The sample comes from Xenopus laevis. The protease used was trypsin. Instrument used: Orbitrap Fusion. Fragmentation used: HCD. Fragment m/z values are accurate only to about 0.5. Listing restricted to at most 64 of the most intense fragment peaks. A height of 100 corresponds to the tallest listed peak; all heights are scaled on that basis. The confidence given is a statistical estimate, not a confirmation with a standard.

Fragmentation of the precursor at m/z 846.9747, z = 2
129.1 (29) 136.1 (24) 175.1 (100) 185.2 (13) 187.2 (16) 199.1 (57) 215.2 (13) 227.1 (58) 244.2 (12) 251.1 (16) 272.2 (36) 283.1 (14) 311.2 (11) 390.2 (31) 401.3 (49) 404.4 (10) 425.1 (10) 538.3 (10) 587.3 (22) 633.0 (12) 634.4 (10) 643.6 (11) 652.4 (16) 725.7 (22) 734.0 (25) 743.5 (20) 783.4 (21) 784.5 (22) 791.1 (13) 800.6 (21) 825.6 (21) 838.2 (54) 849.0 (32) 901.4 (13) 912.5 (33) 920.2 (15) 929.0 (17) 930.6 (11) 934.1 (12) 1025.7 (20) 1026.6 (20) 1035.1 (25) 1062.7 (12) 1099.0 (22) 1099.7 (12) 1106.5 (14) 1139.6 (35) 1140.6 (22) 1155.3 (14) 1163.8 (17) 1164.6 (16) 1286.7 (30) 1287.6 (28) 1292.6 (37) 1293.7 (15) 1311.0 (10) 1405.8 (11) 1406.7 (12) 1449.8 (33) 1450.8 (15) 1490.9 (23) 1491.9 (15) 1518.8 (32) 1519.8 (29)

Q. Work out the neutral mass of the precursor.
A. Computed: 1691.935 Da. Method: (m/z − 1.00728) × 2.

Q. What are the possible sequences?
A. LIYFNLEGRGEILR [almost certain]

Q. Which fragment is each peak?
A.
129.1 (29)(n/a) 136.1 (24)(immonium Y) 175.1 (100)(y1) 185.2 (13)(n/a) 187.2 (16)(n/a) 199.1 (57)(a2) 215.2 (13)(n/a) 227.1 (58)(b2) 244.2 (12)(n/a) 251.1 (16)(n/a) 272.2 (36)(n/a) 283.1 (14)(n/a) 311.2 (11)(n/a) 390.2 (31)(b3) 401.3 (49)(y3) 404.4 (10)(n/a) 425.1 (10)(n/a) 538.3 (10)(n/a) 587.3 (22)(y5) 633.0 (12)(n/a) 634.4 (10)(b5-NH3) 643.6 (11)(n/a) 652.4 (16)(y11++) 725.7 (22)(n/a) 734.0 (25)(y12++) 743.5 (20)(y6) 783.4 (21)(n/a) 784.5 (22)(n/a) 791.1 (13)(n/a) 800.6 (21)(y7) 825.6 (21)(n/a) 838.2 (54)(p-H2O++) 849.0 (32)(n/a) 901.4 (13)(n/a) 912.5 (33)(y8-NH3) 920.2 (15)(n/a) 929.0 (17)(n/a) 930.6 (11)(n/a) 934.1 (12)(n/a) 1025.7 (20)(n/a) 1026.6 (20)(n/a) 1035.1 (25)(n/a) 1062.7 (12)(n/a) 1099.0 (22)(n/a) 1099.7 (12)(n/a) 1106.5 (14)(b9) 1139.6 (35)(y10-NH3) 1140.6 (22)(y10-NH3 iso1) 1155.3 (14)(n/a) 1163.8 (17)(n/a) 1164.6 (16)(n/a) 1286.7 (30)(y11-NH3) 1287.6 (28)(y11-NH3 iso1) 1292.6 (37)(b11) 1293.7 (15)(b11 iso1) 1311.0 (10)(n/a) 1405.8 (11)(b12) 1406.7 (12)(b12 iso1) 1449.8 (33)(n/a) 1450.8 (15)(n/a) 1490.9 (23)(n/a) 1491.9 (15)(n/a) 1518.8 (32)(b13) 1519.8 (29)(b13 iso1)

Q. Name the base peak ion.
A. Ion: y1. m/z: 175.1. Corresponds to the last residue (R), charge 1+.

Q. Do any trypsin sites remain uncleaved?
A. Uncut after R9; total 1.

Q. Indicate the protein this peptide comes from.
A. glutathione transferase (hpgds.S, Q7SZA7), residues 6 to 19; number of other genes with the same peptide: 4.